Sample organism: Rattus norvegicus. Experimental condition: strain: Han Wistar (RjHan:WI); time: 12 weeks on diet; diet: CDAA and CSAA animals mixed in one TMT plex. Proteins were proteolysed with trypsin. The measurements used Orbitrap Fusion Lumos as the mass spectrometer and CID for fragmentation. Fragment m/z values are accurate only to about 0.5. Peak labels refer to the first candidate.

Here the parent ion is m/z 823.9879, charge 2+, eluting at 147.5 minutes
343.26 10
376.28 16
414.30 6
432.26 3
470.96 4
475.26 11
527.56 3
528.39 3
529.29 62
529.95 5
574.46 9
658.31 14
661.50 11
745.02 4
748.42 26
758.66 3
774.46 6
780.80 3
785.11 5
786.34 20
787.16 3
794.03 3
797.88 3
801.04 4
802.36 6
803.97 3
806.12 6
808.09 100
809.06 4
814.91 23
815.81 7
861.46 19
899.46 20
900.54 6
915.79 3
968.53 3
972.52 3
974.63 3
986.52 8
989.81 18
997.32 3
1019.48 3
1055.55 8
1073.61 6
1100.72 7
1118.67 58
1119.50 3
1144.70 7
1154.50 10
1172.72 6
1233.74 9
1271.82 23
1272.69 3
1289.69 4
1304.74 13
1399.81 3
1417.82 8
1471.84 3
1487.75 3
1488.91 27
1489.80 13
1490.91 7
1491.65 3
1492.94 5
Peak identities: 376.28 y1, 475.26 y2, 574.46 y3, 661.50 y4, 748.42 y5, 861.46 y6, 989.81 y7, 1118.67 y8, 1233.74 y9, 1304.74 y10, 343.26 b1, 414.30 b2, 529.29 b3, 658.31 b4, 786.34 b5, 899.46 b6, 986.52 b7, 1073.61 b8, 1172.72 b9, 1271.82 b10, 972.52 y7-17, 1100.72 y8-18, 968.53 b7-18, 1055.55 b8-18, 1154.50 b9-18, 1144.70 a9, 814.91 precursor-18^2, 787.16 b5 M+1, 900.54 b6 M+1, 1119.50 y8 M+1, 1272.69 b10 M+1
Putative peptide: (tmt)-LADEQLSSVVK(tmt) (prob. 0.99)
PTMs: a TMT 6/10/11-plex tag on the N-terminus and a TMT 6/10/11-plex tag on K11
Elemental formula: C67[13C]8H129N15[15N]2O23
Calculated mass: 1645.9656 Da
Error: -2.7 ppm
Backbone bonds with an ion: 10 of 10
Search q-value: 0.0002
Observed mass: 1645.961 Da
Residues the ladder does not order: none